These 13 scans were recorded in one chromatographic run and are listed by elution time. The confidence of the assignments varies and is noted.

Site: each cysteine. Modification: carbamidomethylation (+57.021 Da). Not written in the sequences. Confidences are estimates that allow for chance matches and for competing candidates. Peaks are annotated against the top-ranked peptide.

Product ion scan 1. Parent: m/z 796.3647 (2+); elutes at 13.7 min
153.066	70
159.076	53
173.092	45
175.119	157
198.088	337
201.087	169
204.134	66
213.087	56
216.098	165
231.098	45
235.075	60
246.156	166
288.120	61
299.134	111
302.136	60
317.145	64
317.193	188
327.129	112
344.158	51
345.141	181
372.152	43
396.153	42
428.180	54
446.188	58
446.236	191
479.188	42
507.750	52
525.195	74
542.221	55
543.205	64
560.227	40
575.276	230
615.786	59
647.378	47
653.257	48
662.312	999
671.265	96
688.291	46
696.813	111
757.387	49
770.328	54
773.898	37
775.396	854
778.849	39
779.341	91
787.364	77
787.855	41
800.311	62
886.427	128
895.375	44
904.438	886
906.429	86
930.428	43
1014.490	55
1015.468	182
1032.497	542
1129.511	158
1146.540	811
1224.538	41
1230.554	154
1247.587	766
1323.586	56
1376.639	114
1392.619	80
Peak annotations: -
Interpretation: no reliable match

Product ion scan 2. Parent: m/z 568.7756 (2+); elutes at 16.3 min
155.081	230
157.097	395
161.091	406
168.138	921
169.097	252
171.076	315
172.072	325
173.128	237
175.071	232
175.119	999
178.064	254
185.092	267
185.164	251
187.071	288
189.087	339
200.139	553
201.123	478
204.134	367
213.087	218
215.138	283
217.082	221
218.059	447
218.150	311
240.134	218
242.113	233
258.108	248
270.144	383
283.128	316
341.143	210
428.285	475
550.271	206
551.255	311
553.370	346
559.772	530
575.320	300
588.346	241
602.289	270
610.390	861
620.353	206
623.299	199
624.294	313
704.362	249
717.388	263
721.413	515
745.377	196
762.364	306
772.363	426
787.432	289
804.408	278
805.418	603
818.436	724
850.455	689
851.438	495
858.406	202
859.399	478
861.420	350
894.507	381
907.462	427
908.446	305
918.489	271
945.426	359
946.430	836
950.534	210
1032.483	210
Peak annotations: 218.15 y2; 428.29 y4; 575.32 y5; 704.36 y6; 851.44 y7; 172.07 b2; 200.14 y2-18; 201.12 y2-17; 787.43 y7-64; 559.77 p-18^2
Interpretation: NGNFEM(+15.99)PLAK - highly likely

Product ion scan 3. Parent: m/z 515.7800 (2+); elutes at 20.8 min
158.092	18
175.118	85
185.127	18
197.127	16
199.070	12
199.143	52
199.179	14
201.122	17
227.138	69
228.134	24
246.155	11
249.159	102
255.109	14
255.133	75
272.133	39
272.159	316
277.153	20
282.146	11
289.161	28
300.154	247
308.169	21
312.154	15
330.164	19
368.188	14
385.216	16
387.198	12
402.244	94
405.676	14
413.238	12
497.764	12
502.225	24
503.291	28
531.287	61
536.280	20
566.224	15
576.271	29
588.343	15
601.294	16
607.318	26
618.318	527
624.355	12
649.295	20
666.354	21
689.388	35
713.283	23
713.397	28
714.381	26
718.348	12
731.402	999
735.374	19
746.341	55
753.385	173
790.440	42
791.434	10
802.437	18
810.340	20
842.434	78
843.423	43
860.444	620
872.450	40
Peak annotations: 175.12 y1; 289.16 y2; 618.32 y5; 731.40 y6; 860.44 y7; 300.15 b3; 413.24 b4; 158.09 y1-17; 272.13 y2-17; 601.29 y5-17; 713.40 y6-18; 714.38 y6-17; 842.43 y7-18; 843.42 y7-17; 282.15 b3-18; 272.16 a3; 201.12 internal IS; 312.15 internal ISE-18; 330.16 internal ISE
Interpretation: GIELISENR - highly likely

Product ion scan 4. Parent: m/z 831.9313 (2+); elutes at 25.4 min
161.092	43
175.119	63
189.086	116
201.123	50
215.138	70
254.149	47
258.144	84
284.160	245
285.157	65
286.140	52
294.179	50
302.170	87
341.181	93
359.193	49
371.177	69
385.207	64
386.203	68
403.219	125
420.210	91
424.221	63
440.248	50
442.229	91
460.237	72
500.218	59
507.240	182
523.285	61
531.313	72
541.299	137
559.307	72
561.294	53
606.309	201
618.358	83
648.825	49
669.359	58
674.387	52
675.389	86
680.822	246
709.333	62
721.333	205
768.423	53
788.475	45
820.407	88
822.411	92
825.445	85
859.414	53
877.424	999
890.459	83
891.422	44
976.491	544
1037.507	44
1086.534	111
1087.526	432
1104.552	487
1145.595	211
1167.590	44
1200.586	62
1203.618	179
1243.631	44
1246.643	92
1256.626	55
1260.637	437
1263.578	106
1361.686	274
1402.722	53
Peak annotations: 420.21 y4; 507.24 y5; 606.31 y6; 721.33 y7; 820.41 y8; 877.42 y9; 976.49 y10; 1104.55 y11; 1203.62 y12; 1260.64 y13; 1361.69 y14; 189.09 b2; 302.17 b3; 403.22 b4; 460.24 b5; 559.31 b6; 258.14 y2-18; 859.41 y9-18; 1086.53 y11-18; 1087.53 y11-17; 284.16 b3-18; 385.21 b4-18; 442.23 b5-18; 541.30 b6-18; 669.36 b7-18; 768.42 b8-18; 825.45 b9-18; 161.09 a2; 531.31 a6; 201.12 internal SL; 215.14 internal LT; 285.16 internal GVQ; 359.19 internal SLTG; 386.20 internal TGVQ
Interpretation: TSLTGVQVGVDVSGSEK - almost certain

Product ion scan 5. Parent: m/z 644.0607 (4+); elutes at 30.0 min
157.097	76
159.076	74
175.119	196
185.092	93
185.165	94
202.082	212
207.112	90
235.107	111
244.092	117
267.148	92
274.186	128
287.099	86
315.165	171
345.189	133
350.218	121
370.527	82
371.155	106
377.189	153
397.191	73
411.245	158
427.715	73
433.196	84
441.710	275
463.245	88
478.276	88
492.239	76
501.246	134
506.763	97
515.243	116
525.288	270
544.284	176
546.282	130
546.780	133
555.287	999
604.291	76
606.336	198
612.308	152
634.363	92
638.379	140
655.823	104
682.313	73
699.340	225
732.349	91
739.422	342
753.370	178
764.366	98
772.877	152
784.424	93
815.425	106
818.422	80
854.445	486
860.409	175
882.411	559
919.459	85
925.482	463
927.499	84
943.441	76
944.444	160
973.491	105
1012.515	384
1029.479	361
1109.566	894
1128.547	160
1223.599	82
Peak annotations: -
Interpretation: no confident match

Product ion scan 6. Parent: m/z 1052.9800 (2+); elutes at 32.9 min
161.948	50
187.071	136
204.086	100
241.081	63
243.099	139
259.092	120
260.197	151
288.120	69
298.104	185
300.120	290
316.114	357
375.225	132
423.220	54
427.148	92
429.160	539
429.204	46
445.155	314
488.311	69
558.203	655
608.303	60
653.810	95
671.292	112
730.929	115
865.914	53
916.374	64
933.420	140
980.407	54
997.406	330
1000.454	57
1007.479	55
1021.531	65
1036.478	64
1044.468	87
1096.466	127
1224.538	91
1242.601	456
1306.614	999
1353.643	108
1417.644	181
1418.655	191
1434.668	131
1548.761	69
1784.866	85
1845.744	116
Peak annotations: 608.30 y6; 997.41 y9; 1096.47 y10; 1306.61 y12; 653.81 y12^2; 1434.67 y13; 243.10 b2; 300.12 b3; 429.16 b4; 558.20 b5; 671.29 b6; 1417.64 y13-17; 1044.47 p-17^2; 187.07 internal EG; 241.08 internal EE-18; 259.09 internal EE; 298.10 internal EGE-18; 316.11 internal EGE; 445.16 internal EGEE; 1418.66 y13-17 M+1
Interpretation: (+42.01)-AEGEEIQPLVCDNGTGM(+15.99)VK - almost certain

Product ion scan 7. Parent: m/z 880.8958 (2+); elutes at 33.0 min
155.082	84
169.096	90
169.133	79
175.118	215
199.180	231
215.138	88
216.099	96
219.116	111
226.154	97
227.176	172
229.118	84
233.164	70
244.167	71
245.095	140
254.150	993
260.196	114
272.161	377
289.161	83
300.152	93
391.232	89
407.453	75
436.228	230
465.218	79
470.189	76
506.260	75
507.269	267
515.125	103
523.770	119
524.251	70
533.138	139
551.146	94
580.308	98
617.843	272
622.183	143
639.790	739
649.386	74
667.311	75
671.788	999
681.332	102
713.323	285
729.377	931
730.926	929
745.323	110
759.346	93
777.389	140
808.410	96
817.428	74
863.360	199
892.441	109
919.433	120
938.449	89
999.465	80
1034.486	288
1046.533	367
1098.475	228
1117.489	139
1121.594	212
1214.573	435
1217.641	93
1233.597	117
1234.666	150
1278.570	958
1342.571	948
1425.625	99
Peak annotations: 175.12 y1; 289.16 y2; 436.23 y3; 507.27 y4; 938.45 y8; 1098.48 y9; 1342.57 y11; 671.79 y11^2; 745.32 y12^2; 272.16 b3; 817.43 y7-64; 1034.49 y9-64; 1278.57 y11-64; 639.79 y11-64^2; 713.32 y12-64^2; 254.15 b3-18; 759.35 b7-64; 244.17 a3
Interpretation: GTLFPM(+15.99)CGM(+15.99)NLAFNR - highly likely

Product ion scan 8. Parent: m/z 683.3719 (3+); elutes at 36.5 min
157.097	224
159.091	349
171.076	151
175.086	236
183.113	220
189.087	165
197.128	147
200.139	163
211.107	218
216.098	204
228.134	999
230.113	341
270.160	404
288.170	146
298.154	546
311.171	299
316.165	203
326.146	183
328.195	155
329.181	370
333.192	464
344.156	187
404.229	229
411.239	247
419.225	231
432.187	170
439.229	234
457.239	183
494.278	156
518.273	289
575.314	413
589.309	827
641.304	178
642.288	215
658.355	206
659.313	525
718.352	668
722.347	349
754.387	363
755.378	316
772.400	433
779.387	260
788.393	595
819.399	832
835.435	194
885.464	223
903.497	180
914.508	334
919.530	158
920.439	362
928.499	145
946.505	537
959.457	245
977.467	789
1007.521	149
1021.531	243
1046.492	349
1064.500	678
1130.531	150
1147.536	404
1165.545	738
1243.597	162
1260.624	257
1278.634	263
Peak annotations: 419.23 y5; 575.31 y7; 722.35 y8; 835.44 y9; 1007.52 y11; 946.51 y20^2; 157.10 b2; 772.40 b8; 928.50 b10; 658.36 y8-64; 914.51 y20-64^2; 329.18 b7-18^2; 755.38 b8-17
Interpretation: GVSGAFRPGVLTALM(+15.99)GVSGAGK - highly likely

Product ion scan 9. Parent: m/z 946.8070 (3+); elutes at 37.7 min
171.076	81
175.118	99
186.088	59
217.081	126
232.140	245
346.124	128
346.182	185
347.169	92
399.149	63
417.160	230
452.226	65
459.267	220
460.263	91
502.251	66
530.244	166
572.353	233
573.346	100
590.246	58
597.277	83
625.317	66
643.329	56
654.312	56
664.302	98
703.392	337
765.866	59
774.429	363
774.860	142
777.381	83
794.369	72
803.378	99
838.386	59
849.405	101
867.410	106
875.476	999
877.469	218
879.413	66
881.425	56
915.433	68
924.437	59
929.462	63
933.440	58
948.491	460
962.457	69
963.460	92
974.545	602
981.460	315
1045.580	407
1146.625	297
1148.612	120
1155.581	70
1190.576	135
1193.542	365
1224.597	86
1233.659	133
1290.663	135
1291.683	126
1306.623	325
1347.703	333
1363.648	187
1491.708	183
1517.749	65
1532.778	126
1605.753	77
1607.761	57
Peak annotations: 175.12 y1; 232.14 y2; 346.18 y3; 459.27 y4; 572.35 y5; 703.39 y6; 774.43 y7; 875.48 y8; 974.55 y9; 1045.58 y10; 1146.63 y11; 1233.66 y12; 1347.70 y14; 1532.78 y16; 217.08 b2; 346.12 b3; 417.16 b4; 530.24 b5; 643.33 b6; 867.41 b8; 981.46 b9; 1193.54 b11; 597.28 b11^2; 1306.62 b12; 1363.65 b13; 1491.71 b14; 774.86 b15^2; 1605.75 b16; 803.38 b16^2; 1190.58 b24^2; 399.15 b4-18; 625.32 b6-18; 849.41 b8-18; 963.46 b9-18; 765.87 b15-18^2; 794.37 b16-18^2; 838.39 b17-17^2; 502.25 a5; 186.09 internal GQ; 452.23 internal LSHN
Interpretation: TDEAILSHNPDLGQGGSTAVTAMLINGR - almost certain

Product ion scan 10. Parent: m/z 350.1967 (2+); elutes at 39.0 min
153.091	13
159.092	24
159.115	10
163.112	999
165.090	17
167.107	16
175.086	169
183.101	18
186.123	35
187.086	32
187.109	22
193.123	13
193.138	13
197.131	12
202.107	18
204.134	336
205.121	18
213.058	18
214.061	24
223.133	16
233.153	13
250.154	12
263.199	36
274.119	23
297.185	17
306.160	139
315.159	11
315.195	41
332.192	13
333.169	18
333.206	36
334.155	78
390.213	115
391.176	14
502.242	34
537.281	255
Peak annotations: -
Interpretation: no peptide assigned

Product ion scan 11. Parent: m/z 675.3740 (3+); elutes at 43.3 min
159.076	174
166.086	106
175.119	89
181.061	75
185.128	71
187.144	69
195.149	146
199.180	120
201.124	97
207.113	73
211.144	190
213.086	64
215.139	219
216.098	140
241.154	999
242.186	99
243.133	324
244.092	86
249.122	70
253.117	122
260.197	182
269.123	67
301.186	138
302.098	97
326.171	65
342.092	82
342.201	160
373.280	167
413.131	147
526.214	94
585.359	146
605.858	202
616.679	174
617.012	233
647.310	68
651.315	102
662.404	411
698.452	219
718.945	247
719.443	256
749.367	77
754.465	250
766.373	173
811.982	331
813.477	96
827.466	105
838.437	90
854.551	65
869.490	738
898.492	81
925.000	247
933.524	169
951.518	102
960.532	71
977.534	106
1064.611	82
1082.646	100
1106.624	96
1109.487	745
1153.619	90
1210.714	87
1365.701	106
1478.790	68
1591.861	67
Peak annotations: 260.20 y2; 373.28 y3; 187.14 y3^2; 585.36 y5; 698.45 y6; 854.55 y7; 1082.65 y9; 1210.71 y10; 605.86 y10^2; 662.40 y11^2; 718.95 y12^2; 754.47 y13^2; 811.98 y14^2; 869.49 y15^2; 933.52 y16^2; 159.08 b2; 242.19 y2-18; 925.00 y16-17^2; 269.12 b3-18; 302.10 internal DDA; 326.17 internal IPD; 342.20 internal DIL; 719.44 y12^2 M+1
Interpretation: ASQDDALLQLDRIPDILK - almost certain

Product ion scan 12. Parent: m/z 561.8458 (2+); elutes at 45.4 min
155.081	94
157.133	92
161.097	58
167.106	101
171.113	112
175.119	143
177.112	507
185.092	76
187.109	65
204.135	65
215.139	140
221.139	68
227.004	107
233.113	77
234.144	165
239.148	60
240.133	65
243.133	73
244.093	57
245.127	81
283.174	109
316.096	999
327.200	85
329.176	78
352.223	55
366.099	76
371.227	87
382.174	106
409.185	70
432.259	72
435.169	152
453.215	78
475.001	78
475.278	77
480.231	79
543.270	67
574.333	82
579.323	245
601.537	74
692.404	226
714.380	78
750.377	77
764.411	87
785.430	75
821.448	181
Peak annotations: -
Interpretation: unidentified

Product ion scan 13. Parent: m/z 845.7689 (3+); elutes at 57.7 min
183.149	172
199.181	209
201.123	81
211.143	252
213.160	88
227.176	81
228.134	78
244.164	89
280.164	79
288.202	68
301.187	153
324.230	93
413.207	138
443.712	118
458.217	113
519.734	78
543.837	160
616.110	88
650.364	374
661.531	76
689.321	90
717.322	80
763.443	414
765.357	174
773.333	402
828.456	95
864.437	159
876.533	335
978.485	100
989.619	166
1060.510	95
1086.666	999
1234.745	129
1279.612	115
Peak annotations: -
Interpretation: no reliable match
Part of the spectrum fits: LIPTVDTSGDISTFPLIIFQVTR (3+, m/z 845.14): 227.18 b2; 324.23 b3; 650.36 y5; 763.44 y6; 876.53 y7; 989.62 y8; 1086.67 y9

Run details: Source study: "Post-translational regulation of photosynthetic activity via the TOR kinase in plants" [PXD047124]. Sample: Nicotiana benthamiana. The proteins had been digested by trypsin. These are HCD spectra acquired on Q Exactive.